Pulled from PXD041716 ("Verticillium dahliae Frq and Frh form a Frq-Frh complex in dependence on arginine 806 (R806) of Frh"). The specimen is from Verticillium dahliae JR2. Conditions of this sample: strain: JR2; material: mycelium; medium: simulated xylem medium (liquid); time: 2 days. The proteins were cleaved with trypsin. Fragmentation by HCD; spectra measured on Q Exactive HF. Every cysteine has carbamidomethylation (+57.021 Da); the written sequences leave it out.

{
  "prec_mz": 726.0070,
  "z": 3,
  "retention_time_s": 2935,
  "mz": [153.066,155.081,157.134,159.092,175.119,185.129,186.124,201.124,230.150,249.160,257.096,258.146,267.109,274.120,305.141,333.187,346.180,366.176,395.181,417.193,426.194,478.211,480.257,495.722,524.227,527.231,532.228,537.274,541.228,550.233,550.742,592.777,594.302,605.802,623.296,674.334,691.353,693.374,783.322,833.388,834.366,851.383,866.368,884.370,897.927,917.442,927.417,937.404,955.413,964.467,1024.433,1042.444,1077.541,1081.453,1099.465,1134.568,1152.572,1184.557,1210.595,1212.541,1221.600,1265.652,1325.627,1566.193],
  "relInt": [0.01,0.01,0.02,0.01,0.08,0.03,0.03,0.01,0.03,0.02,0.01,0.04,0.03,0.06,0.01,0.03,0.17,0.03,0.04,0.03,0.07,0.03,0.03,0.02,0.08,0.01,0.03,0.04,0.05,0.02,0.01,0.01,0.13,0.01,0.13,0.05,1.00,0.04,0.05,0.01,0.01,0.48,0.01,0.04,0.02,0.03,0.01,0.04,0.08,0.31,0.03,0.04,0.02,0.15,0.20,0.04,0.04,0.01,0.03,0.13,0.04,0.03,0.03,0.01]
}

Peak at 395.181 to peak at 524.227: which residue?
A gap of 129.046 fits glutamate (E), residue mass 129.043.

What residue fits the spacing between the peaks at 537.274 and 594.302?
A gap of 57.028 fits glycine (G), residue mass 57.021.

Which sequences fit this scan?
AWHEVCTASGILCPGGFGTR [99%]

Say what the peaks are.
y7+: 691.353
y8+: 851.383
y9+: 964.467
b10+: 1099.465
y7++: 346.180
b10-H2O+: 1081.453
b5+: 623.296
y6+: 594.302
b11+: 1212.541
b4+: 524.227
b8+: 955.413
y1+: 175.119
y8++: 426.194
internal-LC: 274.120
y7-NH3+: 674.334
b6+: 783.322
b10-H2O++: 541.228
b9+: 1042.444
y5+: 537.274
b3+: 395.181
y11+: 1134.568
y12+: 1221.600
b8-H2O+: 937.404
b7+: 884.370
internal-SGI: 258.146
y8-H2O++: 417.193
b12+: 1325.627
y3+: 333.187
b8++: 478.211
b9-H2O+: 1024.433
internal-HEV: 366.176
internal-HE: 267.109
y4+: 480.257
y10+: 1077.541
b10++: 550.233
a11+: 1184.557
b7-H2O+: 866.368
y8-NH3+: 834.366
W immonium: 159.092
internal-PG: 155.081
a8+: 927.417

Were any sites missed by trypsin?
No.

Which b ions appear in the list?
b3, b4, b5, b6, b7, b8, b9, b10, b11 and b12.

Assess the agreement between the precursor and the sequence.
Taking 726.0069 as the calculated m/z, the error equals +0.1 ppm.

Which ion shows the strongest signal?
m/z 691.353 is assigned as y7+, that is, the last 7 residues (PGGFGTR), charge 1+.